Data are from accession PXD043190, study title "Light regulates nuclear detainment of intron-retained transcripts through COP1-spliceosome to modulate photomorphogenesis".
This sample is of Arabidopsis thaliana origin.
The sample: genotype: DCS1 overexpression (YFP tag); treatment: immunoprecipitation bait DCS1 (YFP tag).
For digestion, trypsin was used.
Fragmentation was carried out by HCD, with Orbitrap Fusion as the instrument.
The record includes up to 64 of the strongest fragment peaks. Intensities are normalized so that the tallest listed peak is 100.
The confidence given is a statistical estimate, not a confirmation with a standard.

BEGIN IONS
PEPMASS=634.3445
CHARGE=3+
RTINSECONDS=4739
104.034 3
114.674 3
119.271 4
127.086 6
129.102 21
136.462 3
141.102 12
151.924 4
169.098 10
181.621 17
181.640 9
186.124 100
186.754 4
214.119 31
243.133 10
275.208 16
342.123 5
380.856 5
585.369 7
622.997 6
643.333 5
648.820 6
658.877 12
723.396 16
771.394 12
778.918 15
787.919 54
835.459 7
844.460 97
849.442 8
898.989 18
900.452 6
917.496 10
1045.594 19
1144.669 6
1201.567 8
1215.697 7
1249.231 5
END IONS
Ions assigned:
y2 275.208
y8 917.496
y9 1045.594
y10 1144.669
y11 1215.697
y12++ 658.877
y13++ 723.396
y14++ 787.919
y15++ 844.460
b2 214.119
y1-H2O 129.102
y14-H2O++ 778.918
y15-H2O++ 835.459
a2 186.124
int(IE) 243.133
Best match: NVIEETAVKEGEDLVKK [0.99]
Mods: none | Elemental formula: C82H141N21O30 | Precursor mass error: -1.9 ppm | Matched intensity: 72% | Bond coverage: 9 of 16 | Measured neutral mass: 1900.012 Da